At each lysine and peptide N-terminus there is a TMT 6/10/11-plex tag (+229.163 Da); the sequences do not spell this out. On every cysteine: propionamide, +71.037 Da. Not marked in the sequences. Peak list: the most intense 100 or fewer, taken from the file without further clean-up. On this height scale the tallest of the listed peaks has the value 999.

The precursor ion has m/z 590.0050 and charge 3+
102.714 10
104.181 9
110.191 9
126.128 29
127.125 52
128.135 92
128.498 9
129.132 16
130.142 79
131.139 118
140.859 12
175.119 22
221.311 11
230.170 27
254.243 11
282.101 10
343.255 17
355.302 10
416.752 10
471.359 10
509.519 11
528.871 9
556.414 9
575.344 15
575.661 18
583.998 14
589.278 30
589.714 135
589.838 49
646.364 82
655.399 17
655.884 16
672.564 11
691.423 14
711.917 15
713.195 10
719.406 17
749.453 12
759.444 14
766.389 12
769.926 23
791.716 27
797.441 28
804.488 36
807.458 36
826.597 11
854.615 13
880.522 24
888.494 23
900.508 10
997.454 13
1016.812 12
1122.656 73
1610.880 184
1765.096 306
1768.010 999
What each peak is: {"175.119": "y1", "880.522": "y5", "1122.656": "y7", "719.406": "y10 2+", "646.364": "b4", "759.444": "b5", "888.494": "b6", "797.441": "b10 2+", "749.453": "y4-NH3", "583.998": "prec-H2O 3+", "1768.010": "prec", "230.170": "tag ion", "126.128": "tag reporter", "127.125": "tag reporter", "128.135": "tag reporter", "129.132": "tag reporter", "130.142": "tag reporter", "131.139": "tag reporter"}
Candidate peptides:
1. TVTDLENAYKR [90%]
Precursor mass error: -0.0 ppm
Bonds covered: 5 of 10
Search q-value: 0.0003
Source protein: Beta-hexosaminidase subunit beta (Hexb, P20060)
Taxon: Mus musculus
Precursor neutral mass: 1766.993 Da
Order not shown by the fragments: V2-D4, N7-K10

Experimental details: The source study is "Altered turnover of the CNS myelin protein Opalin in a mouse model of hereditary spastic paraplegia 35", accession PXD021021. In terms of species, the sample is from Mus musculus. The sample: material: brain myelin; mixed conditions: wild type and FA2H knockout at 6, 13 and 17 months. The enzyme used for digestion was trypsin. The data come from LTQ Orbitrap Velos. Fragments with a clear isotope pattern were recalculated as singly charged ions.